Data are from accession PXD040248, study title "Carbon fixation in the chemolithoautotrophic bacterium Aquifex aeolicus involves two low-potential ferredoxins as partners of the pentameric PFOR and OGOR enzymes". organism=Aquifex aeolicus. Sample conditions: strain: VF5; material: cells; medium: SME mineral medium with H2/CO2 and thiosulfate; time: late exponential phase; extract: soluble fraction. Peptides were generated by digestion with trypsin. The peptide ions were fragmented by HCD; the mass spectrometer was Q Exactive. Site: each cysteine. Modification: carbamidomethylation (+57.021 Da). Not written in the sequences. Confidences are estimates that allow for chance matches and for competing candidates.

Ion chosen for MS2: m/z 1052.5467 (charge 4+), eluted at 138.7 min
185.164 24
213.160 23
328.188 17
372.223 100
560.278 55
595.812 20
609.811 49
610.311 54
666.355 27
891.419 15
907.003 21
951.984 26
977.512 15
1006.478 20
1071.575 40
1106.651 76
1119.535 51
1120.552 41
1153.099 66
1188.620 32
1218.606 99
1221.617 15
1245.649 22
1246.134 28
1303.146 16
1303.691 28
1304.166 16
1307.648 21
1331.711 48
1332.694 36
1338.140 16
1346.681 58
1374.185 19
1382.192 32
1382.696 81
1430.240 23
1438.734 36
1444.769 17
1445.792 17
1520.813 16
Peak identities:
y4	372.22
y11	1106.65
y17^2	907.00
y20^2	1071.58
y21^2	1153.10
y22^2	1188.62
y23^2	1245.65
y24^2	1303.15
y25^2	1346.68
y26^2	1382.19
y27^2	1438.73
b2	213.16
b3	328.19
b9	1119.54
b9^2	560.28
b10	1218.61
b10^2	609.81
b11	1331.71
b11^2	666.36
b12	1444.77
b17^2	951.98
y25-NH3^2	1338.14
y27-NH3^2	1430.24
a2	185.16
b10^2 M+1	610.31
y26^2 M+1	1382.70
Top candidate: LVDWAKEYNVIIASDNAYSEIYTGQEKPPSILQVPGAK (confidence 0.90)
Modifications: none; Monoisotopic mass: 4206.1525 Da; Mass error: +1.2 ppm; Backbone bonds with an ion: 15 of 37; Protein's organism: Aquifex aeolicus